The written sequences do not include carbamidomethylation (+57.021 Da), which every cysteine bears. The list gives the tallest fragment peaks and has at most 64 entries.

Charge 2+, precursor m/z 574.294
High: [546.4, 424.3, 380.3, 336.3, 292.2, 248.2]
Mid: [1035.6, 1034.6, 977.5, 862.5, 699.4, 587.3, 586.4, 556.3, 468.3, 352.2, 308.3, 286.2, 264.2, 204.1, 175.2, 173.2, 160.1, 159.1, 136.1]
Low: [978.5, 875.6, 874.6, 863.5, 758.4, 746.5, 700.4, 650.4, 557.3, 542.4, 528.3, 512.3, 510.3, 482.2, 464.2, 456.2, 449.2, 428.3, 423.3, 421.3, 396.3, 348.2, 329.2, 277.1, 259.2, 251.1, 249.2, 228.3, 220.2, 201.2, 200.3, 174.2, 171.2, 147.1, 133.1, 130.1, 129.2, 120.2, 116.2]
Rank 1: IGDYIYFTR [0.90]
Share of listed intensity explained: 20%; Bonds covered: 7 of 8; Organism: Trypanosoma brucei
What each peak is:
| m/z | ion |
|---|---|
| 175.2 | y_1 |
| 423.3 | y_3 |
| 586.4 | y_4 |
| 699.4 | y_5 |
| 862.5 | y_6 |
| 977.5 | y_7 |
| 1034.6 | y_8 |
| 171.2 | b_2 |
| 286.2 | b_3 |
| 449.2 | b_4 |
| 259.2 | y_2-NH3 |
| 421.3 | a_4 |
| 120.2 | immonium F |
| 136.1 | immonium Y |
| 587.3 | y_4 13C |
| 700.4 | y_5 13C |
| 863.5 | y_6 13C |
| 978.5 | y_7 13C |
| 1035.6 | y_8 13C |

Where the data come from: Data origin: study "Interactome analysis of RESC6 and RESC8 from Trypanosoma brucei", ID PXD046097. The origin of the sample is Trypanosoma brucei. Recorded for this sample: strain: procyclic form 29-13; material: mitochondrial extract; extract: streptavidin pulldown of biotinylated proteins; genotype: RESC6-TurboID, RESC14 RNAi. Protease for the digest: trypsin. Instrument: Orbitrap Fusion Lumos; fragmentation: HCD. Fragment tolerance: 0.5 m/z.